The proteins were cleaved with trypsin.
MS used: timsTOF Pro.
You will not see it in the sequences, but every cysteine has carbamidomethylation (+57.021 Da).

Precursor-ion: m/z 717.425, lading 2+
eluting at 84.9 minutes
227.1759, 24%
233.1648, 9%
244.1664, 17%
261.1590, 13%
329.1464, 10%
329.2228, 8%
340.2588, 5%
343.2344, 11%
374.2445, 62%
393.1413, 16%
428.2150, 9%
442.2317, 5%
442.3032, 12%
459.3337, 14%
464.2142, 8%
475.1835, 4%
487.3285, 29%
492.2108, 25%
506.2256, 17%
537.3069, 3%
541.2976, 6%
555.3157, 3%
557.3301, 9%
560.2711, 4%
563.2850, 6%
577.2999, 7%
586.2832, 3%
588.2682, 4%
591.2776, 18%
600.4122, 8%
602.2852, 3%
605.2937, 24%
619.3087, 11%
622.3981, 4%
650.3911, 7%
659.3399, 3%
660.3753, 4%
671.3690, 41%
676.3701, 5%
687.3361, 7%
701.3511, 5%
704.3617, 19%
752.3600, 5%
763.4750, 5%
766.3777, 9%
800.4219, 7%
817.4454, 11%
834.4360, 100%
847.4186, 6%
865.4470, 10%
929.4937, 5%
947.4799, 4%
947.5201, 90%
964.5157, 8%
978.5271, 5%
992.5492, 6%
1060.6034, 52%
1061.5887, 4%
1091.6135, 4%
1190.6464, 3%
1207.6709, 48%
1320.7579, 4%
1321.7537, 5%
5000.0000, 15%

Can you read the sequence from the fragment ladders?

The precursor ion at m/z 717.425 carries charge 2+, so its neutral mass is 1432.835 Da.

We read the y series from the C-terminus, starting from water plus a proton (19.018):
y2 244.1664: +225.1486 = a gap (could be K + P, in either order)
y3 343.2344: +99.0680 = V
y4 442.3032: +99.0688 = V
y5 557.3301: +115.0269 = D
y6 671.3690: +114.0389 = N
y7 834.4360: +163.0670 = Y
y8 947.5201: +113.0841 = L/I
y9 1060.6034: +113.0833 = L/I
y10 1207.6709: +147.0675 = F
y11 1320.7579: +113.0870 = L/I
What is left from the last y ion to MH+: 113.08 = L/I

b series (read from the N-terminus; start 1.007, a proton):
b2 227.1759: +226.1686 = a mass that would fit L/I + L/I
b3 374.2445: +147.0686 = F
b4 487.3285: +113.0840 = L/I
b5 600.4122: +113.0837 = L/I
b6 763.4750: +163.0628 = Y
b8 992.5492: +229.0742 = a gap (could be D + N, in either order)
b9 1091.6135: +99.0643 = V
From the last b ion to the whole peptide (MH+, less water): 324.22 = a gap, not read here

What the steps support is LLFLLYNDVV[225.1486 Da]; they leave the rest open. L stands for leucine or isoleucine, which have the same mass.

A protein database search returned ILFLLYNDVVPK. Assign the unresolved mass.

- PK: calculated 225.148, observed 225.1486
Whole peptide: calculated 1432.833 Da, measured 1432.835.

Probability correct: 0.99
Annotation: b(2) 227.1759 | int(LF-CO) 233.1648 | y(2) 244.1664 | int(LF) 261.1590 | int(NDV) 329.1464 | y(3) 343.2344 | b(3) 374.2445 | int(YND) 393.1413 | int(NDVV) 428.2150 | y(4) 442.3032 | a(4) 459.3337 | b(4) 487.3285 | int(YNDV) 492.2108 | int(LYND) 506.2256 | int(FLLY) 537.3069 | y(5) 557.3301 | b(5) 600.4122 | y(6) 671.3690 | b(6) 763.4750 | y(7) 834.4360 | y(8) 947.5201 | b(8) 992.5492 | y(9) 1060.6034 | b(9) 1091.6135 | y(10)-NH3 1190.6464 | y(10) 1207.6709 | y(11) 1320.7579 | y(11) isotope 1321.7537